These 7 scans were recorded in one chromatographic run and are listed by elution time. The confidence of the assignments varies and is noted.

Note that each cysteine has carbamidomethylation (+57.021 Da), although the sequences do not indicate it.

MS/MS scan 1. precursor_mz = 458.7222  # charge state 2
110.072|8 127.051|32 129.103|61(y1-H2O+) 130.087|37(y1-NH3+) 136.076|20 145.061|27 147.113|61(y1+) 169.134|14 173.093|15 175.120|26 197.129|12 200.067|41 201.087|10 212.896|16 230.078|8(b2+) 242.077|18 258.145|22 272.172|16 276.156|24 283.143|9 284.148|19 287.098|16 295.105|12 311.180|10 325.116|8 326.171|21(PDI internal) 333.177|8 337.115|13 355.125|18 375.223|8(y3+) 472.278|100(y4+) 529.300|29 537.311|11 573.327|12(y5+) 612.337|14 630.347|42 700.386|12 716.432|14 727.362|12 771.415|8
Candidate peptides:
  DNNTPDIK, strong, 85%

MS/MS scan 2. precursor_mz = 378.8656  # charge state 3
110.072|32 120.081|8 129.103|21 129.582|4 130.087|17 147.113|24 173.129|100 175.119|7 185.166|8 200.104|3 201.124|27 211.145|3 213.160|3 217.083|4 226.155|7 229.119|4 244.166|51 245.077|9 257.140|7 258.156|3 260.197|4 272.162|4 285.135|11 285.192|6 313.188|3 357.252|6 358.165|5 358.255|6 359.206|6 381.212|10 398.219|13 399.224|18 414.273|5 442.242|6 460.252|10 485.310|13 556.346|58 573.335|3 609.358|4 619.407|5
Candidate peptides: no peptide assigned

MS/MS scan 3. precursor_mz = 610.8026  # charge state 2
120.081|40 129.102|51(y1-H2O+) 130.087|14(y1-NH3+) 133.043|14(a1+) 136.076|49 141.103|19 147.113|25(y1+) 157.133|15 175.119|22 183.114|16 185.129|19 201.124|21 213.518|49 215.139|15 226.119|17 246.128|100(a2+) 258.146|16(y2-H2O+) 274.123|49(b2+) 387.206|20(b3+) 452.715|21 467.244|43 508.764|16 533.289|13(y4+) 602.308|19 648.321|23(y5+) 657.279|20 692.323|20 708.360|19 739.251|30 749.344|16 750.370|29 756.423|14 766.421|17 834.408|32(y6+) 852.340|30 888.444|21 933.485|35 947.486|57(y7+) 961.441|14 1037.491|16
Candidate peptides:
  CLLWDKEEK, strong, 90%

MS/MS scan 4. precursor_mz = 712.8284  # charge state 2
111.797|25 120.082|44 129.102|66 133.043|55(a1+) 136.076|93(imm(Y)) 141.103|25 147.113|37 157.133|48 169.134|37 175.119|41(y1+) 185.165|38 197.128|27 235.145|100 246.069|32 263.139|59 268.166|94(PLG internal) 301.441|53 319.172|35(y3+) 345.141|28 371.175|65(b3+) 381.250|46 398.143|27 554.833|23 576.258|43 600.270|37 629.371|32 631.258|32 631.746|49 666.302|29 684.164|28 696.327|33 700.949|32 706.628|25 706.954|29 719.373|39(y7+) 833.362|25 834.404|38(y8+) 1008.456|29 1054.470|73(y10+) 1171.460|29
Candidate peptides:
  CPLGYDTALDGSR, moderate, 75%

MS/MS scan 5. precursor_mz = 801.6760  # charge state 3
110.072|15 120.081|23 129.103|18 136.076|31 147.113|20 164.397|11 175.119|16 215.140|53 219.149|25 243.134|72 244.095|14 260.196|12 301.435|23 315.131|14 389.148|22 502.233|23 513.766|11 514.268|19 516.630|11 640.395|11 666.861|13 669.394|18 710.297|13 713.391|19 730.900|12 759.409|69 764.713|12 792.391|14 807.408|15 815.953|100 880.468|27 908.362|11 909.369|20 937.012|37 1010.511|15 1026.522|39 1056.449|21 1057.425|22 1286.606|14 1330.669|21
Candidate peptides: none found

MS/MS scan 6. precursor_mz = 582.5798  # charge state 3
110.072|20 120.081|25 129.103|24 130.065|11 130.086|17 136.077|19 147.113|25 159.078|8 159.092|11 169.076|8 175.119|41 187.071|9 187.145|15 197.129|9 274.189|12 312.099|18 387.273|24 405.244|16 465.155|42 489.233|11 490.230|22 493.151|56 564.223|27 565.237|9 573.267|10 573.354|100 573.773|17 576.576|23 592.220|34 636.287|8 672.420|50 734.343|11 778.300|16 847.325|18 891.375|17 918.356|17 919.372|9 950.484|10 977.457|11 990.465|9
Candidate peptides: unknown

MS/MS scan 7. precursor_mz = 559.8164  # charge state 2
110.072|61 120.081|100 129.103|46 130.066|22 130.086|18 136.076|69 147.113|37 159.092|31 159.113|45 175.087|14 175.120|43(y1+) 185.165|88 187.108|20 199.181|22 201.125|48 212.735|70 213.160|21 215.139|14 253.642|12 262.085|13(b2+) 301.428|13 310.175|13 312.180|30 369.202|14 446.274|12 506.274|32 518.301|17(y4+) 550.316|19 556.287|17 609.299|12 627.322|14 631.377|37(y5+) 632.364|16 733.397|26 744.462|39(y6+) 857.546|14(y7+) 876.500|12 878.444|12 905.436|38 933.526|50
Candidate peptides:
  M(+15.99)NILLETLR, strong, 90%

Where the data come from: The specimen is from Danio rerio. Conditions of this sample: material: gastrointestinal tract. The sample was digested using trypsin. The peptide ions were fragmented by HCD; the mass spectrometer was Q Exactive HF.